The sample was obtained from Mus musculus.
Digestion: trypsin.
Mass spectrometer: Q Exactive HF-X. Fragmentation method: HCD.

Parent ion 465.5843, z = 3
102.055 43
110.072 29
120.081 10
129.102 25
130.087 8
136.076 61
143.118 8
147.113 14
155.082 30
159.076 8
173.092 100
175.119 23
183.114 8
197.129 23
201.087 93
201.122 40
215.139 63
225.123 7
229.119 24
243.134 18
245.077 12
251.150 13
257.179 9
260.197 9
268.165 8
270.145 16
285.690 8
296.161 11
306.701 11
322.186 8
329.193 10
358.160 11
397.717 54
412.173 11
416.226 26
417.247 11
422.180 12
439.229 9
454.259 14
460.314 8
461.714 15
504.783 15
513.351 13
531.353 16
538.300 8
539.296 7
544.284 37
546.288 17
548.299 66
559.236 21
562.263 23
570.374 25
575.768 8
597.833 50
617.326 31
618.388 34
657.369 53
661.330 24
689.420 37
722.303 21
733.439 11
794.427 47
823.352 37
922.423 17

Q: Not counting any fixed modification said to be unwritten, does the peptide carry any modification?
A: No modification to report.

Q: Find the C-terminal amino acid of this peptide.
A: Arginine (R)

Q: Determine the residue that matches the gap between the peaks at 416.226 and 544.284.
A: Gap: 128.058 | Match: glutamine (Q) | Residue mass: 128.059

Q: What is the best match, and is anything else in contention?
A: AEVSTIHLQSPGR
Match confidence: 99%

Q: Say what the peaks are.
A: 175.119 = y1+; 329.193 = y3+; 416.226 = y4+; 544.284 = y5+; 657.369 = y6+; 794.427 = y7+; 397.717 = y7++; 454.259 = y8++; 504.783 = y9++; 548.299 = y10++; 597.833 = y11++; 201.087 = b2+; 539.296 = y10-H2O++; 173.092 = a2+; 155.082 = internal PG; 197.129 = internal TI-H2O; 201.122 = internal EV-CO; 215.139 = internal TI; 229.119 = internal EV; 251.150 = internal IH; 439.229 = internal STIH; 102.055 = Imm-E; 110.072 = Imm-H
Likely also present: LEDIVTYHC[+57.0215]SR/3 at m/z 464.89, with 243.134 = b2+; 358.160 = b3+; 422.180 = y3+; 722.303 = y5+; 823.352 = y6+; 922.423 = y7+